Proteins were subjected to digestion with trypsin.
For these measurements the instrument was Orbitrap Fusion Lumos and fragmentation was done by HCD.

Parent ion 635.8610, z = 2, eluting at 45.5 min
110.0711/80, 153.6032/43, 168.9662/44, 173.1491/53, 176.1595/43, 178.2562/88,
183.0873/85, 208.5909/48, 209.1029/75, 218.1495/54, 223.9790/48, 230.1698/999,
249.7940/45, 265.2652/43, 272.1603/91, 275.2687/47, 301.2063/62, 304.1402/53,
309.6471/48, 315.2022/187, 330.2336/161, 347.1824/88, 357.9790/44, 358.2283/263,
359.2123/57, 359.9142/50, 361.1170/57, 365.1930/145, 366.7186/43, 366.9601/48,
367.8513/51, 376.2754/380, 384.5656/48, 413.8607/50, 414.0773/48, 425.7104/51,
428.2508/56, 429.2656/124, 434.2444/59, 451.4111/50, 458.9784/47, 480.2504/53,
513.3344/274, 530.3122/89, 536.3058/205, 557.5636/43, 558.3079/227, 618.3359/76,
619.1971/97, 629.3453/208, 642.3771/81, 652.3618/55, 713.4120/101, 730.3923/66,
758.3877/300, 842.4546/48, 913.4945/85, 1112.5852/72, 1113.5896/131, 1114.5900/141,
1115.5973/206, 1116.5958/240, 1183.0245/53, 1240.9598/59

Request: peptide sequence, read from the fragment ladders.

Precursor m/z 635.8610 at 2+ works out to 1269.707 Da neutral mass.

The y ladder begins at 19.018 (water plus a proton) and is read from the C-terminus:
y1 376.2754: +357.2576 = K(+229.16)
y2 513.3344: +137.0590 = H
y3 642.3771: +129.0427 = E
y4 713.4120: +71.0349 = A
y5 842.4546: +129.0426 = E
y6 913.4945: +71.0399 = A
Beyond the last y ion, up to the whole peptide (MH+): 357.22 = Q with the terminal +229.16

b series | from N-terminus | start H+ (1.007):
b1 358.2283: +357.2210 = Q with the terminal +229.16
b2 429.2656: +71.0373 = A
b3 558.3079: +129.0423 = E
b4 629.3453: +71.0374 = A
b5 758.3877: +129.0424 = E
Last b -> MH+ - H2O (whole peptide): 494.32 = possibly H + K(+229.16) (order not shown)

Result: (+229.16)-QAEAEHK(+229.16), 1269.708 Da (calculated).

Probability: 99%
Peak annotations:
y1: 376.28
y2: 513.33
y3: 642.38
y4: 713.41
y5: 842.45
y6: 913.49
b1: 358.23
b2: 429.27
b3: 558.31
b4: 629.35
b5: 758.39
a1: 330.23
a3: 530.31
a5: 730.39
imm. H: 110.07
tag ion: 230.17